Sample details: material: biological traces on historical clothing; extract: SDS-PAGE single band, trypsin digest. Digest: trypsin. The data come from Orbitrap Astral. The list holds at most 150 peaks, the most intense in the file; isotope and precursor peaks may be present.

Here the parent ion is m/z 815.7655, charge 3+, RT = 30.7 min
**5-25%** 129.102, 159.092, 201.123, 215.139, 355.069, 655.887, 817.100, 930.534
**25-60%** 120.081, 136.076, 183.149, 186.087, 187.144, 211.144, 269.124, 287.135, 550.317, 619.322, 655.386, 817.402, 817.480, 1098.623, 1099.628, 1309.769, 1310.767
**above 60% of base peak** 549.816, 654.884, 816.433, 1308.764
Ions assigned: 129.102 (y1-H2O) | 136.076 (immonium Y) | 183.149 (IP-CO internal) | 186.087 (b2) | 187.144 (TI-CO internal) | 211.144 (IP internal) | 215.139 (TI internal) | 269.124 (b3-H2O) | 287.135 (b3) | 549.816 (y10^2) | 550.317 (y10^2 isotope) | 654.884 (y12^2) | 655.386 (y12^2 isotope) | 655.887 (y12^2 2nd isotope) | 930.534 (y8) | 1098.623 (y10) | 1099.628 (y10 isotope) | 1308.764 (y12) | 1309.769 (y12 isotope) | 1310.767 (y12 2nd isotope)
Putative peptide: GQTIADSMGYIPLPASVVDQVRK
How sure: low
Measured neutral mass: 2444.275 Da